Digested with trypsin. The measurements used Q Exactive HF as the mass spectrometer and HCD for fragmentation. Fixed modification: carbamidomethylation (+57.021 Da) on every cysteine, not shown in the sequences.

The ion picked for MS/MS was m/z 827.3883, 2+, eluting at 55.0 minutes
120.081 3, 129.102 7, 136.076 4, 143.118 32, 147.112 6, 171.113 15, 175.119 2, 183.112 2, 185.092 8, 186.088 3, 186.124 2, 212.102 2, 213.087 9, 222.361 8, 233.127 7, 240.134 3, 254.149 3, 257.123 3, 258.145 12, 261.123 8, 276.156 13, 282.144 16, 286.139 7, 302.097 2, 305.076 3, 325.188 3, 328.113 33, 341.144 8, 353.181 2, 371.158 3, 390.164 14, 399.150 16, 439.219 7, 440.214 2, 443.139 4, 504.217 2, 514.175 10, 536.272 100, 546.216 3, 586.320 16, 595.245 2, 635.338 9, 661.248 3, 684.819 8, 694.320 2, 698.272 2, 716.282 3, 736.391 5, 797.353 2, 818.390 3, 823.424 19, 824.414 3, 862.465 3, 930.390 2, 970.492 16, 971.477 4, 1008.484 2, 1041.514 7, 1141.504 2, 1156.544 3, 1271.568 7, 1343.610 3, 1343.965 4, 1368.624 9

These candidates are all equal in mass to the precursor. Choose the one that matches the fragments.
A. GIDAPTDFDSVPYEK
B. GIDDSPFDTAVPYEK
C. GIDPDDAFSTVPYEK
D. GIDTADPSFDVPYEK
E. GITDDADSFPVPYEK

GIDPDDAFSTVPYEK, choice C. The b and y ion matches total 9 for A, 9 for B, 15 for C, 9 for D and 6 for E.

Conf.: near certain
Peak labels: y4 (536.272); int(DPD) (328.113); a2 (143.118); y7 (823.424); y8 (970.492); int(PDDA) (399.150); b2 (171.113); int(PYE) (390.164); y2 (276.156); a3 (258.145); y5 (635.338); int(DP) (213.087); y12 (1368.624); int(PY) (261.123); int(DP-28) (185.092); y12^2+ (684.819); int(PY-28) (233.127); y1-18 (129.102); y11 (1271.568); b3 (286.139); y9 (1041.514); y3 (439.219); y1 (147.112); y6 (736.391); int(DPDD) (443.139); Imm-Y (136.076); int(PDDAF) (546.216); Imm-F (120.081); precursor-18^2+ (818.390); y10 (1156.544); int(DDA) (302.097); b6-18 (595.245)